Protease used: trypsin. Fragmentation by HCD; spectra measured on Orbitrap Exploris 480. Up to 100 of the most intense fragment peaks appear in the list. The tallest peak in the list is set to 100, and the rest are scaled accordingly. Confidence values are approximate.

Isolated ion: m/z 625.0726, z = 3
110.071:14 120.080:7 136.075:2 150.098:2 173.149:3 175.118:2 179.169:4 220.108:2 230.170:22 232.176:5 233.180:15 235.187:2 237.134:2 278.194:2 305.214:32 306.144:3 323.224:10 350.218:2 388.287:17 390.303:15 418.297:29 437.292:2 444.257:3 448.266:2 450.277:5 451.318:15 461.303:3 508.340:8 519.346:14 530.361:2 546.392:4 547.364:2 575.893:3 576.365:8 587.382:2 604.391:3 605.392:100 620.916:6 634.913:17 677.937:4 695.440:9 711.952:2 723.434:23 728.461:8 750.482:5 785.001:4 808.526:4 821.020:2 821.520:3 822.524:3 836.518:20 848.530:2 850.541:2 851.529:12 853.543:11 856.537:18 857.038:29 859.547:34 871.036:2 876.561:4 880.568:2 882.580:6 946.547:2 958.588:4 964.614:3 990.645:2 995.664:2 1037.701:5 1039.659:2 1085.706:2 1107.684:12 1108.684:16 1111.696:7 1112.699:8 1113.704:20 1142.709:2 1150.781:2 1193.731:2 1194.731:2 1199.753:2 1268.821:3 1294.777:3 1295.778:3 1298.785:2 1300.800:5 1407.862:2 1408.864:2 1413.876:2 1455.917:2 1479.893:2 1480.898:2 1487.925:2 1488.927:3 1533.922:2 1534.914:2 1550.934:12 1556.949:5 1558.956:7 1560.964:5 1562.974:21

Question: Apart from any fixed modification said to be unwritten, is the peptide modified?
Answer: Modified: yes (a TMTpro tag on the N-terminus, a TMTpro tag on K6 and a TMTpro tag on K9).

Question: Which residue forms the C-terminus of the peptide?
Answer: Residue: lysine (K).

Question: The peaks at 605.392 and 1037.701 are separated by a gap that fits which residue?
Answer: The difference is 432.309, which corresponds to lysine (K) with a TMTpro tag, residue mass 432.302.

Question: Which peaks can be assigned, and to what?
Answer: {"y1 +K(+304.21)": 451.318, "y2 +G": 508.340, "y3 +P": 605.392, "y4 +K(+304.21)": 1037.701, "y5 +L": 1150.781, "y5 2+": 575.893, "y7 2+ +GF": 677.937, "y8 +T": 1455.917, "y8 2+": 728.461, "b1 +(+304.21)-I": 418.297, "b2 +T": 519.346, "b3 +G": 576.365, "b4 +F": 723.434, "b5 +L": 836.518, "b6 +K(+304.21)": 1268.821, "b6 2+": 634.913, "b8 2+ +PG": 711.952, "y3-H2O": 587.382, "a1": 390.303, "a4": 695.440, "a5": 808.526, "internal TGF": 306.144, "internal GFLK(+304.21)": 750.482, "immonium F": 120.080, "tag ion": 305.214}

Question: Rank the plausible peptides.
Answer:
1) (+304.21)-ITGFLK(+304.21)PGK(+304.21) [high, 99%]

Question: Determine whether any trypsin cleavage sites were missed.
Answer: It has none.